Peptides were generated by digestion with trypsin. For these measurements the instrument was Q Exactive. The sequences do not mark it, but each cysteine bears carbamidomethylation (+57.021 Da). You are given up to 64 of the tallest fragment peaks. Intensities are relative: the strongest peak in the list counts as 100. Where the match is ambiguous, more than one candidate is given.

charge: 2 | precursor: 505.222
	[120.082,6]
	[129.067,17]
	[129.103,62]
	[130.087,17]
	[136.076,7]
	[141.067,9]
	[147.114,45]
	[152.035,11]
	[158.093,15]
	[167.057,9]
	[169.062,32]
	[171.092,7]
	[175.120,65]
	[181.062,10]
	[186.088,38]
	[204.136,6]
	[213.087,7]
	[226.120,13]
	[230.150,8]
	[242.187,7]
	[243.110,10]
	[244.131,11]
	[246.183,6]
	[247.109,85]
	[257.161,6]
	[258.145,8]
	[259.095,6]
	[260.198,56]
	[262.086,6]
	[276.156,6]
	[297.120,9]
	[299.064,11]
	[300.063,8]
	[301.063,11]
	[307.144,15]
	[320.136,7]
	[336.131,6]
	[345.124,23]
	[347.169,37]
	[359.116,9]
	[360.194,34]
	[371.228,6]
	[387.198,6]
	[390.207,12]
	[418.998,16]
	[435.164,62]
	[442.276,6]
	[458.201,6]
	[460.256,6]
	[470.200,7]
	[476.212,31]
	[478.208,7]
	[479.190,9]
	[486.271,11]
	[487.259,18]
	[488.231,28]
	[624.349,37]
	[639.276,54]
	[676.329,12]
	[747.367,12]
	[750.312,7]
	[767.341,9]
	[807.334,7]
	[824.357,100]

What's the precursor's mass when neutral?
1008.429 Da; that is (m/z − 1.00728) times 2.

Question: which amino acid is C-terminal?
Arginine, symbol R.

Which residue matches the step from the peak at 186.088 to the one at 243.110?
A difference of 57.022 is observed; it matches glycine (G), residue mass 57.021.

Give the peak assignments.
175.120 is y1; 347.169 is y3; 476.212 is y4; 639.276 is y5; 767.341 is y6; 824.357 is y7; 186.088 is b2; 243.110 is b3; 458.201 is y4-H2O; 750.312 is y6-NH3; 807.334 is y7-NH3; 169.062 is b2-NH3; 158.093 is a2; 136.076 is imm Y

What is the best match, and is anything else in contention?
{"GQGQYEGDR": 0.99}

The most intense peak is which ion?
m/z 824.357 is assigned as y7, that is, the last 7 residues (GQYEGDR), charge 1+.

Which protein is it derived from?
Oleosin 21.2 kDa (At5g40420, Q39165), residues 25 to 33.

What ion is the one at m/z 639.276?
The ion observed at m/z 639.276 is y5. It represents the last 5 residues (YEGDR), charge 1+.